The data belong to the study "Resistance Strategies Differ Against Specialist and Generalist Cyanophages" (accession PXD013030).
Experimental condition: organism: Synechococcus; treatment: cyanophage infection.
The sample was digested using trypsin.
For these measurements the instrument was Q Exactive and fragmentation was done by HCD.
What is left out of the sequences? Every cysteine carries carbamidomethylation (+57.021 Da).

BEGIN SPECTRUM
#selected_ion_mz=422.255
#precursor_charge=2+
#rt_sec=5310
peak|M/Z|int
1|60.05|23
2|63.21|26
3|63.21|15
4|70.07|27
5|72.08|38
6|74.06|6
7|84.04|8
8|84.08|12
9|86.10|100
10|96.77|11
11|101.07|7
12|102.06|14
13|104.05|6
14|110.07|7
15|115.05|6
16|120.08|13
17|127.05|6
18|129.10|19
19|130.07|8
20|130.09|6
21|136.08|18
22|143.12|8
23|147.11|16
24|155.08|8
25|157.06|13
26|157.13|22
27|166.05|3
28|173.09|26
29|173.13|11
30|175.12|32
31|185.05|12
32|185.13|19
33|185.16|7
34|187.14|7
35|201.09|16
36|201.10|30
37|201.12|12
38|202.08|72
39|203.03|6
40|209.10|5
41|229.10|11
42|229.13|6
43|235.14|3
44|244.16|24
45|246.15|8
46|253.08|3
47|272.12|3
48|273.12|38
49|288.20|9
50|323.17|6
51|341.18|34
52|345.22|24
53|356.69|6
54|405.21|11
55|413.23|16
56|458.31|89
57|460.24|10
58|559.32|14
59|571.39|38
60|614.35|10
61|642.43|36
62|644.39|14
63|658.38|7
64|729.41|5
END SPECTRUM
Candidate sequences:
  SNAILVAR 0.99
Modified residues: none; Chemical formula: C36H66N12O11; Share of listed intensity explained: 49%; Cleavages seen: 6 of 7; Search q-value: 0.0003; Order not shown by the fragments: S1-N2
Assigned peaks:
* 60.05 = a1
* 72.08 = imm(V)
* 86.10 = imm(L/I)
* 157.13 = AI-CO internal
* 175.12 = y1
* 185.05 = b2-NH3
* 185.13 = AI internal
* 202.08 = b2
* 229.13 = y2-NH3
* 246.15 = y2
* 273.12 = b3
* 345.22 = y3
* 458.31 = y4
* 571.39 = y5
* 642.43 = y6